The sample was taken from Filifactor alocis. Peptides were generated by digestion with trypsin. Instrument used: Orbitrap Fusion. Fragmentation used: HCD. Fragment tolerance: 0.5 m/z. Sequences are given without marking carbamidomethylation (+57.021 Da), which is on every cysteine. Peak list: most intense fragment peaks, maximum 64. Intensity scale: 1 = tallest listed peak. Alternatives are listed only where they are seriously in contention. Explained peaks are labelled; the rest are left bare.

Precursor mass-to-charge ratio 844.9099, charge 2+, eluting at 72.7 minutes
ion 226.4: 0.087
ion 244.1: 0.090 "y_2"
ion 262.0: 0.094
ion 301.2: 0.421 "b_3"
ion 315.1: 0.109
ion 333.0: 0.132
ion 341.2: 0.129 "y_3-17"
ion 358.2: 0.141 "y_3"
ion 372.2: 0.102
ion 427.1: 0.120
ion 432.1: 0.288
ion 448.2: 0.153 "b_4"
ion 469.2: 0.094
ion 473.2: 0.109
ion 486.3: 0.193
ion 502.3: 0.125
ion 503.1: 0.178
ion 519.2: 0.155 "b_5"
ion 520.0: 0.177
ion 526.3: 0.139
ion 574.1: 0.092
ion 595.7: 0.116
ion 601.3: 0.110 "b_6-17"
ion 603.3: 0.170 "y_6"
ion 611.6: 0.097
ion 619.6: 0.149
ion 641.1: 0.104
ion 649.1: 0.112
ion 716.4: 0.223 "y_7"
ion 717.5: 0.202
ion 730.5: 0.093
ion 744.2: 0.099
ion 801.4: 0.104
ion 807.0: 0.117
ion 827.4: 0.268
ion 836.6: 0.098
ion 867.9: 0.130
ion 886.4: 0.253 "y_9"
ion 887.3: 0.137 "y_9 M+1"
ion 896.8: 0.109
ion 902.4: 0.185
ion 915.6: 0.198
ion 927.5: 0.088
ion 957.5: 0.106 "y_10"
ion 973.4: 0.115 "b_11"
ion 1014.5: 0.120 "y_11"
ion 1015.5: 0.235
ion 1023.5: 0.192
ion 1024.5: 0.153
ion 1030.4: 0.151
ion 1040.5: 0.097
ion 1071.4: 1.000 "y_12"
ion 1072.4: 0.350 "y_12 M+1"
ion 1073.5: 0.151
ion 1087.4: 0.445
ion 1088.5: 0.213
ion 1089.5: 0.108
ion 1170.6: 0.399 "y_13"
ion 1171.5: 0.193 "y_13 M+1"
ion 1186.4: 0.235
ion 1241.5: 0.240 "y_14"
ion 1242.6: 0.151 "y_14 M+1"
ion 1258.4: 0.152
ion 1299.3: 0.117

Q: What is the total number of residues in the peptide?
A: Length: 18 residues.

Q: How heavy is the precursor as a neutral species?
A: First m/z − 1.00728, then × 2: 1687.805 Da.

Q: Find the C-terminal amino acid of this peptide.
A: Lysine, i.e. K.

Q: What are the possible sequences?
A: DANM[+15.9949]AVGGAGILGGMNPK (0.95)

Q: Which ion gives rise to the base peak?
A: m/z 1071.4: y_12, the last 12 residues (GGAGILGGMNPK), charge 1+.

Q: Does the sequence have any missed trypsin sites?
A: None present.

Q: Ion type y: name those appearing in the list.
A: y2, y3, y6, y7, y9, y10, y11, y12, y13 and y14.